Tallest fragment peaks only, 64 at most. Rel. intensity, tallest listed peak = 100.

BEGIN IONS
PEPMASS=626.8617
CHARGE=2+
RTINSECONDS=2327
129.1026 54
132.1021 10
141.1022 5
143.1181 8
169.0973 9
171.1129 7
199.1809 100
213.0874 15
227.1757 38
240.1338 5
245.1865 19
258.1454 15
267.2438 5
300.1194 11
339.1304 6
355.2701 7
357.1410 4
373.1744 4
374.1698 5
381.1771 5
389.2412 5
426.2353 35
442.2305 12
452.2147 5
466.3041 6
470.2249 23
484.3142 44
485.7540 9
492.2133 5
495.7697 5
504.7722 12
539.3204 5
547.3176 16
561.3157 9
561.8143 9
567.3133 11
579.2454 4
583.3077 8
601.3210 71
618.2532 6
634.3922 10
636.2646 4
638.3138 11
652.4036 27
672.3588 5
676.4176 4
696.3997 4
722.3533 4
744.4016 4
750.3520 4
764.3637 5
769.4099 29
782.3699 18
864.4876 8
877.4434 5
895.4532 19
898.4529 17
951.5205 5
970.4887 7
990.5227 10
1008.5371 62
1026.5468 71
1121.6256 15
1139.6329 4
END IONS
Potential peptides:
  LIKEPAPDSGLL 0.99
PTMs: none; Chemical formula: C57H97N13O18; Calculated monoisotopic mass: 1251.7075 Da; Error: +1.1 ppm; Cleavages seen: 10 of 11; Source protein: Isochorismatase domain-containing protein 2 (ISOC2, Q96AB3); Residues: 183-194; Measured neutral mass: 1251.709 Da; Order taken from the database: P7-D8
Matched peaks: 132.1021 (y1) | 141.1022 (internal PA-CO) | 143.1181 (internal GL-CO) | 169.0973 (internal PA) | 171.1129 (internal GL) | 199.1809 (a2) | 213.0874 (internal PD) | 227.1757 (b2) | 240.1338 (internal KE-H2O) | 245.1865 (y2) | 258.1454 (internal KE) | 300.1194 (internal PDS) | 355.2701 (b3) | 357.1410 (internal PDSG) | 373.1744 (internal DSGL) | 381.1771 (internal PAPD) | 389.2412 (y4) | 426.2353 (internal KEPA) | 466.3041 (b4-H2O) | 470.2249 (internal PDSGL) | 484.3142 (b4) | 495.7697 (b10-H2O^2) | 504.7722 (b10^2) | 561.3157 (b11^2) | 561.8143 (b11^2 M+1) | 583.3077 (y6-H2O) | 601.3210 (y6) | 634.3922 (b6-H2O) | 652.4036 (b6) | 672.3588 (y7) | 769.4099 (y8) | 864.4876 (b8) | 898.4529 (y9) | 951.5205 (b9) | 990.5227 (b10-H2O) | 1008.5371 (b10) | 1026.5468 (y10) | 1121.6256 (b11) | 1139.6329 (y11)

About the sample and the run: Biological source: Homo sapiens. Dissociation method: HCD.